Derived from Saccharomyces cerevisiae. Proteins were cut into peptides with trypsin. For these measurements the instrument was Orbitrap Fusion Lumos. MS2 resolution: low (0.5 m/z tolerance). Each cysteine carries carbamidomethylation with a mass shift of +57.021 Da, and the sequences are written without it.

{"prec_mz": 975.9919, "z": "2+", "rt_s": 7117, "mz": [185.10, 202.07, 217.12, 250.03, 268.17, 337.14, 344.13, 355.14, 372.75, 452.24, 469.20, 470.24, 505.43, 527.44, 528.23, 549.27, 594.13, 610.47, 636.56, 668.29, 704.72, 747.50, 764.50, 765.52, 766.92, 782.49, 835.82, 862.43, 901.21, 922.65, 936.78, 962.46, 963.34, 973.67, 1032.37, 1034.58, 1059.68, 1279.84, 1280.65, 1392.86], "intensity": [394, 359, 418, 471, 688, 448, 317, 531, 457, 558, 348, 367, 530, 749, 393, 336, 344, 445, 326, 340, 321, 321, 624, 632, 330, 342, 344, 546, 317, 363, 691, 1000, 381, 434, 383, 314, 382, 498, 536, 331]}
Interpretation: SNPSTSPFVTAPGT(+79.97)PIGIK
Certainty: 95%
Elemental formula: C84H136N21O30P; Bond coverage: 6 of 18; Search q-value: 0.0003; Organism: Saccharomyces cerevisiae
Assignments:
ion	m/z
b2-NH3	185.10
b2	202.07
b5-H2O or y10-H3PO4++	469.20
b5-NH3	470.24
y5	527.44
y6-H3PO4	610.47
y8-H3PO4	764.50
y7	765.52
y8	862.43
y10	1034.58
y13-H3PO4	1279.84
y12	1280.65